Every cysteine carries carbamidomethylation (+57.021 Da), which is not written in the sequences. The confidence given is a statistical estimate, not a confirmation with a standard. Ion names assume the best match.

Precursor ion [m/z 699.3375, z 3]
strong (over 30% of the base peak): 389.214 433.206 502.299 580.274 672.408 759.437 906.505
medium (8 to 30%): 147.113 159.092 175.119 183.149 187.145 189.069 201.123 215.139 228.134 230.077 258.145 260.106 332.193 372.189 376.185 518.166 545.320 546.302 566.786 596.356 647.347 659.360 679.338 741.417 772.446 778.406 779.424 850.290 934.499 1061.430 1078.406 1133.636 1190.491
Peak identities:
ion	m/z
y1	147.113
int(GGL)	228.134
b2	230.077
y2-NH3	258.145
y3	332.193
y4-NH3	372.189
y4	389.214
y5	502.299
b4	518.166
y7	672.408
y8	759.437
b8	850.290
y9	906.505
y12	1133.636
b12	1190.491
Sequence: DNQCMSGGLGGLFSGLLGGQK, 99%
Chemical formula: C87H142N26O30S2
Precursor error: +3.8 ppm
Share of listed intensity explained: 54%
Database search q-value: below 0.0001
Observed mass: 2094.991 Da
Stretches of unproven order: D1-N2, Q3-C4, M5-G8, G10-L12, G15-L16, G19-Q20
Likely interfering peptide: GMAMNLDVDNVGVVVFGNDK, 3+, precursor 698.67. Ions: b2 189.069, b3 260.106, y3 376.185, y4 433.206, y5 580.274, y6 679.338, y7 778.406, y9 934.499

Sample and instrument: Enzymatic digestion was performed using trypsin. Fragmentation by HCD.